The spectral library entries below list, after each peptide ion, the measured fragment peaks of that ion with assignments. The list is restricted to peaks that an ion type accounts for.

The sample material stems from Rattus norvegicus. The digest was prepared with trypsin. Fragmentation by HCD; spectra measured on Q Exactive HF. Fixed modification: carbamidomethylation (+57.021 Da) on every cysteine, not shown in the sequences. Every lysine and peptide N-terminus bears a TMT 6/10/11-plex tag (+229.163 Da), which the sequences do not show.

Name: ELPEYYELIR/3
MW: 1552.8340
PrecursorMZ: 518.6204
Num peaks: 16
102.055 16 immonium E
136.076 100 immonium Y
175.119 16 y1
230.170 18 tag ion
288.202 7 y2
359.212 18 b1
401.287 19 y3
444.304 6 a2
472.298 54 b2
530.330 30 y4
670.401 9 a4
693.394 30 y5
698.393 44 b4
833.466 6 a5
856.459 14 y6
861.458 13 b5
ID confidence: secure

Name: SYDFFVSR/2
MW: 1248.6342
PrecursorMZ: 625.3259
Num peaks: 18
112.087 9 immonium R-NH3
120.081 63 immonium F
136.076 42 immonium Y
158.093 19 y1-NH3
175.120 74 y1
230.171 100 tag ion
245.125 20 y2-NH3
289.207 8 a1
317.203 11 b1
361.218 7 y3
595.295 68 b3
616.324 18 p-H2O 2+
655.357 62 y5
742.361 34 b4
889.432 39 b5
933.453 10 y7
988.511 14 b6
1075.529 14 b7
ID confidence: secure

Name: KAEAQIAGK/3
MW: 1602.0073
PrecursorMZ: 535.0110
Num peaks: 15
101.072 14 immonium Q
230.171 100 tag ion
294.218 9 b1 2+
376.276 64 y1
394.258 26 b3 2+
429.779 11 b4 2+
433.302 33 y2
493.807 69 b5 2+
504.336 69 y3
529.002 10 p-H2O 3+
550.349 31 b6 2+
585.871 17 b7 2+
617.422 23 y4
745.483 9 y5
816.519 10 y6
ID confidence: secure

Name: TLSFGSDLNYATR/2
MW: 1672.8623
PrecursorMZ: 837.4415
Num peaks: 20
136.076 30 immonium Y
175.119 48 y1
230.171 100 tag ion
259.140 14 y2-NH3
303.224 13 a1
331.218 63 b1
444.303 34 b2
531.337 30 b3
678.414 10 b4
737.397 79 y6
828.441 35 p-H2O 2+
828.933 39 p-NH3 2+
937.485 63 b7
939.471 9 y8
996.478 21 y9
1050.576 12 b8
1143.547 16 y10
1164.616 25 b9
1230.573 28 y11
1343.652 23 y12
ID confidence: secure

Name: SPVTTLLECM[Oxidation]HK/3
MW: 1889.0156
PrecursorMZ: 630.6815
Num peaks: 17
102.056 11 immonium E
110.072 82 immonium H
133.044 12 immonium C(cam)
230.171 89 tag ion
257.171 14 y2 2+
317.203 13 b1
376.276 100 y1
475.224 25 y5 2+
513.334 41 y2
596.375 18 y3-CH4SO
609.348 53 p-CH4SO 3+
614.377 11 b4
697.412 17 b5-H2O
715.422 28 b5
756.403 14 y4-CH4SO
941.581 10 b7
1070.620 12 b8
ID confidence: secure